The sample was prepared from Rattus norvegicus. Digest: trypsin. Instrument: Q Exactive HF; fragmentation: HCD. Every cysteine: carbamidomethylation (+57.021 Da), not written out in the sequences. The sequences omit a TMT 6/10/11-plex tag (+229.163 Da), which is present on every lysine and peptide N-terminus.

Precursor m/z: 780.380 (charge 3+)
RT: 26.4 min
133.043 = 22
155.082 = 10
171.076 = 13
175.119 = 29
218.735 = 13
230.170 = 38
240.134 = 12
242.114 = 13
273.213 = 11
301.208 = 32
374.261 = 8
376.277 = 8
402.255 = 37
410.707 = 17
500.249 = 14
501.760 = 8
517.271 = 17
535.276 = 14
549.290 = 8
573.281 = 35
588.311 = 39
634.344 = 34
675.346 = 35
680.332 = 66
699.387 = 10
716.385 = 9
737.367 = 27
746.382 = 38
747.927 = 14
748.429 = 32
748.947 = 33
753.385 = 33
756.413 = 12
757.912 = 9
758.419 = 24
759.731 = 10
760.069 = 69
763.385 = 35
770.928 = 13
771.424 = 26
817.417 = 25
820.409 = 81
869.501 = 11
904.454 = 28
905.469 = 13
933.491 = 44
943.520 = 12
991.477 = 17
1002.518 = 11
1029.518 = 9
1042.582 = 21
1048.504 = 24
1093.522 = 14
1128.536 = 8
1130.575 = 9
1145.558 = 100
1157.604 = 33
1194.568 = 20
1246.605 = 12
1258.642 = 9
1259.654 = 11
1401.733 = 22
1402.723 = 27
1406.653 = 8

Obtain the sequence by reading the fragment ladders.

With m/z 780.380 and charge 3+, the precursor has a neutral mass of 2338.118 Da.

y series from the C-terminal end, starting value H2O + H+ (19.018):
y1 175.119: +156.101 = R
y ion 588.311: +413.192 = an unread stretch
y ion 675.346: +87.035 = S
y ion 746.382: +71.036 = A
y ion 817.417: +71.035 = A
y ion 904.454: +87.037 = S
y ion 991.477: +87.023 = S
y ion 1048.504: +57.027 = G
y ion 1145.558: +97.054 = P
y ion 1246.605: +101.047 = T
From the last y ion up to MH+: 1092.52 = an unread stretch

b ladder from the N-terminus, baseline proton = 1.007:
b ion 535.276: +534.269 = an unread stretch
b ion 634.344: +99.068 = V
b ion 763.385: +129.041 = E
b ion 820.409: +57.024 = G
b ion 933.491: +113.082 = L/I
b ion 1093.522: +160.031 = C(+57.02)
b ion 1194.568: +101.046 = T

These steps get as far as (534.269 Da)VEGLCTPGSSAAS(413.192 Da)R, leaving the gaps open. Leu and Ile weigh the same, so both are written L.

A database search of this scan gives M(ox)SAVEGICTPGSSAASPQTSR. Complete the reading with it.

Gap 534.269 -> (tmt)-M(ox)SA (534.267)
Gap 413.192 -> PQTS (413.191)
Calculated mass 2338.110 Da; observed 2338.118 Da.

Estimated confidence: very strong, 99%
Fragment assignments:
m/z 133.043: Imm-C(cam)
m/z 155.082: int(PG)
m/z 175.119: y1
m/z 230.170: cleaved tag
m/z 242.114: int(PGS)
m/z 535.276: b3
m/z 573.281: y12++
m/z 588.311: y5
m/z 634.344: b4
m/z 675.346: y6
m/z 699.387: b5-CH4SO
m/z 746.382: y7
m/z 756.413: b6-CH4SO
m/z 763.385: b5
m/z 817.417: y8
m/z 820.409: b6
m/z 904.454: y9
m/z 933.491: b7
m/z 991.477: y10
m/z 1048.504: y11
m/z 1093.522: b8
m/z 1128.536: y12-NH3
m/z 1130.575: b9-CH4SO
m/z 1145.558: y12
m/z 1194.568: b9
m/z 1246.605: y13